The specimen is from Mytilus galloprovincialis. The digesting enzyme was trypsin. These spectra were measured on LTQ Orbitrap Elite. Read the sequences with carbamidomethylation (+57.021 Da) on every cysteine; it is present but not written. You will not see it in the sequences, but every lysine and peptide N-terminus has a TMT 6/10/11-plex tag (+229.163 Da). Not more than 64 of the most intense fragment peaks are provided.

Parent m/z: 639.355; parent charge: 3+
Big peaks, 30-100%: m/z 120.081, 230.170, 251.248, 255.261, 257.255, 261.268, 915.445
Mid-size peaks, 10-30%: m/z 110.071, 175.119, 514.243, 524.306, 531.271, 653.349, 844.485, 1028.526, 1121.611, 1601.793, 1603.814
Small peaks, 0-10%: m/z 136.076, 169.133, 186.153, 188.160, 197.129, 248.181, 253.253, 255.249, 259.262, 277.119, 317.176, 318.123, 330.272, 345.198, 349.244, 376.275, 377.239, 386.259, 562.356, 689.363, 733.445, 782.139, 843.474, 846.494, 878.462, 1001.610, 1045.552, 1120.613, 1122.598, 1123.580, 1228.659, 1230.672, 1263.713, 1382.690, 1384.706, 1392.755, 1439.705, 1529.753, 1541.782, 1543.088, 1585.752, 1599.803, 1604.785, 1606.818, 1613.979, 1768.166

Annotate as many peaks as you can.
175.119 -> y1 +R, 531.271 -> y4 +PVC, 1001.610 -> y6 +LK, 1263.713 -> y8 +FD, 1392.755 -> y9 +E, 377.239 -> b1 +F, 524.306 -> b2 +F, 653.349 -> b3 +E, 915.445 -> b5 +FD, 1028.526 -> b6 +L, 318.123 -> y2-NH3, 514.243 -> y4-NH3, 349.244 -> a1, 733.445 -> FDLK internal, 120.081 -> imm(F), 230.170 -> tag ion

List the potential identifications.
1. FFEFDLKPVCR (confidence 0.99)